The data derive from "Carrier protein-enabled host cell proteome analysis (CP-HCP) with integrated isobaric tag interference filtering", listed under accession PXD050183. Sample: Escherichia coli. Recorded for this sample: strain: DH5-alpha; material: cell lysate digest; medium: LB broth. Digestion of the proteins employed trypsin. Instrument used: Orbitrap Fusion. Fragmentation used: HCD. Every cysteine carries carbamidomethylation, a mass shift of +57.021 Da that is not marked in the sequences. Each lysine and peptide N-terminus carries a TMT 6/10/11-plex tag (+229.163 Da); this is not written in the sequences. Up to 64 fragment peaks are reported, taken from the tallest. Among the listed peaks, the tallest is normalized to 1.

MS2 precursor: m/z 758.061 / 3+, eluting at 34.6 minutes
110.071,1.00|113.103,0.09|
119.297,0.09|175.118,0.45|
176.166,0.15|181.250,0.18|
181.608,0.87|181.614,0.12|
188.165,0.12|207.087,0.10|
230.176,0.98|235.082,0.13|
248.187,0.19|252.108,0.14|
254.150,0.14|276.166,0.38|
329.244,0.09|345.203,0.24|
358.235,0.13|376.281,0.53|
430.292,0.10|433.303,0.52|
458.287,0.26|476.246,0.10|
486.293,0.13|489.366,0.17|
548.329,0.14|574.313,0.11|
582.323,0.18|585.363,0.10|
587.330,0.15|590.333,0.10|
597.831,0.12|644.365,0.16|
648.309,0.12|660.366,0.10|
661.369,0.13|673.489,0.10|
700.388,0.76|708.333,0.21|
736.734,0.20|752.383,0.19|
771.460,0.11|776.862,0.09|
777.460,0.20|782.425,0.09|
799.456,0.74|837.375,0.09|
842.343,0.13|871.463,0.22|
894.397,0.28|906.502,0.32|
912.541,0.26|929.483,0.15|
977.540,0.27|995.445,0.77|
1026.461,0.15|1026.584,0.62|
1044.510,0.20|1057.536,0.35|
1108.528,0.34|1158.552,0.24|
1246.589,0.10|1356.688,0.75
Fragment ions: {"Imm-H": 110.071, "y(1)+": 175.118, "b(1)+": 329.244, "a(2)+": 430.292, "b(2)+": 458.287, "b(3)+": 587.330, "y(5)-NH3+": 590.333, "b(9)++": 648.309, "precursor-NH3+++": 752.383, "b(12)++": 776.862, "y(7)+": 777.460, "y(8)+": 906.502, "b(6)+": 929.483, "y(9)+": 977.540, "b(7)+": 1044.510, "b(8)+": 1158.552}
Possible identities:
1. VEEINDDNHAEGLIGYVR, probability 98%
PTMs: only the fixed ones; Monoisotopic mass: 2271.1334 Da; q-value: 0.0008; Organism: Escherichia coli
Likely interfering peptide: QQVDVINHLTGEAMTETR, 3+, precursor 757.73. Ions: y(2)+ 276.166, b(2)+ 486.293, b(3)+ 585.363, b(4)+ 700.388, y(6)+ 708.333, b(5)+ 799.456, y(7)+ 837.375, y(8)+ 894.397, b(6)+ 912.541, y(9)+ 995.445, b(7)+ 1026.584, y(10)+ 1108.528